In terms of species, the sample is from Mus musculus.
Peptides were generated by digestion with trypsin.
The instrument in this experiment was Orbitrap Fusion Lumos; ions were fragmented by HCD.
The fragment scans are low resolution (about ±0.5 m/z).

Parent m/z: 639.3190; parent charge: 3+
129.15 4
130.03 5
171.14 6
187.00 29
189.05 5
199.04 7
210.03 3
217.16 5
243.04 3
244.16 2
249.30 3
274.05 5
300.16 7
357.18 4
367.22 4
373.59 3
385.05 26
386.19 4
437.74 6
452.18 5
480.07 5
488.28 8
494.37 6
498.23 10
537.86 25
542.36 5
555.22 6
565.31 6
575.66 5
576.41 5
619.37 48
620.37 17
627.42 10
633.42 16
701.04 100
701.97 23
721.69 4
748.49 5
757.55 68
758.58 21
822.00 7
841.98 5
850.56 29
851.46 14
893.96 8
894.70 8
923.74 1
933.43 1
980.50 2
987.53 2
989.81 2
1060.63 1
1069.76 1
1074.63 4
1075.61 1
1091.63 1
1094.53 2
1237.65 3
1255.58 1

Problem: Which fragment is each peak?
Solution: 488.28: y4; 437.74: y7++ +EKE; 987.53: y8 +I; 494.37: y8++; 1074.63: y9 +S; 537.86: y9++; 1237.65: y10 +Y; 619.37: y10++; 701.04: y11++ +Y; 757.55: y12++ +L; 822.00: y13++ +E; 850.56: y14++ +G; 893.96: y15++ +S; 217.16: b2 +ES; 274.05: b3 +G; 129.15: y1-H2O; 130.03: y1-NH3; 748.49: y12-H2O++; 199.04: b2-H2O; 385.05: b4-H2O; 498.23: b5-H2O; 189.05: a2; 633.42: precursor-H2O+++; 386.19: b4-H2O M+1; 1075.61: y9 M+1

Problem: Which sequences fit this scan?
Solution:
1) ESGELYYSIEKEGQRK, firm, 99%